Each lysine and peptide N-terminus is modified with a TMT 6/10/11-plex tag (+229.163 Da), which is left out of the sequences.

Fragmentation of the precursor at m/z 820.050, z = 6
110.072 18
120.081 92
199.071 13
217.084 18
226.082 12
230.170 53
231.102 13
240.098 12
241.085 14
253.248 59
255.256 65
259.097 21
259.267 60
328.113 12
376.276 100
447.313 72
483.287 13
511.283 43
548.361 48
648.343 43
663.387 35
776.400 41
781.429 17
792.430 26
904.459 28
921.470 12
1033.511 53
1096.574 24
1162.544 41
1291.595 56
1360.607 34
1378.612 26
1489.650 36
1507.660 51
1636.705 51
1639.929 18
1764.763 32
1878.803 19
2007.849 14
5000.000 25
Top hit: SGHHQQEEESEEQNEGNSVLSGFSSEFLAQTFNTEEDTAK (high, 90%)
Modified residues: only the fixed ones
Explained intensity: 75%
Cleavages seen: 19 of 39
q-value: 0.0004
Order taken from the database: S1-H3, G16-T34
Annotation:
imm(H)	110.072
imm(F)	120.081
internal ES-H2O	199.071
internal ES	217.084
intact tag	230.170
y1	376.276
y2	447.313
a3	483.287
b3	511.283
y3	548.361
b4	648.343
y4	663.387
b5	776.400
y5	792.430
b6	904.459
y6	921.470
b7	1033.511
b8	1162.544
b9	1291.595
b10-H2O	1360.607
b10	1378.612
b11-H2O	1489.650
b11	1507.660
b12	1636.705
b13	1764.763
b14	1878.803
b15	2007.849

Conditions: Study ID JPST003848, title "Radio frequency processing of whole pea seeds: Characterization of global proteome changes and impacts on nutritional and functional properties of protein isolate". This one is from Lathyrus oleraceus subsp. oleraceus. Experimental condition: material: seed protein isolate. The proteins were cleaved with trypsin. Acquired on Q Exactive.